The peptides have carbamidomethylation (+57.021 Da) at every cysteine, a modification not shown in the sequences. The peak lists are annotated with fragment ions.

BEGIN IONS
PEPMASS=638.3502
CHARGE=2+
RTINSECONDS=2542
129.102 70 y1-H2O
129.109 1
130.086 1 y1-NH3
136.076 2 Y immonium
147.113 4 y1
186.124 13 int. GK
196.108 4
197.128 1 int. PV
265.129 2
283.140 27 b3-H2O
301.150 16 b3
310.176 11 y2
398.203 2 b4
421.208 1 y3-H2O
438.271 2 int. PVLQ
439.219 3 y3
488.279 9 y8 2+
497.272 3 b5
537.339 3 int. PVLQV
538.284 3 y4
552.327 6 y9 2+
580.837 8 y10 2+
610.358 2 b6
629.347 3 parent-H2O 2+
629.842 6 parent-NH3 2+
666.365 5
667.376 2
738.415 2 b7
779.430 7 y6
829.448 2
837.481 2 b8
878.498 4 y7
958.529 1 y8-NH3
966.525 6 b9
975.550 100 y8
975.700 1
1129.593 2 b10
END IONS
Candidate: DGKPVLQVEYK
How sure: 0.99
Also possible: none
Modified residues: none
From protein: Probable heat shock protein ssa2 (ssa2, O59855)
Position in protein: 96-106
Species: Schizosaccharomyces pombe
Stretches of unproven order: none

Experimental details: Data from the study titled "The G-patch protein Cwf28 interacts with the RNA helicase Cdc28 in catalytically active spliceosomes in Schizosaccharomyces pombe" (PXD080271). The sample analysed here came from Schizosaccharomyces pombe. Sample details: strain: h- cwf28-TAP::KanMX4; genotype: Cwf28 C-terminally TAP-tagged; material: tandem affinity purification eluate from cells; treatment: bait: Cwf28-TAP; medium: YE + 5S, 32 °C; extract: tandem affinity purification, tryptic digest. The proteins were cleaved with trypsin. The peptide ions were fragmented by HCD; the mass spectrometer was LTQ Orbitrap Elite.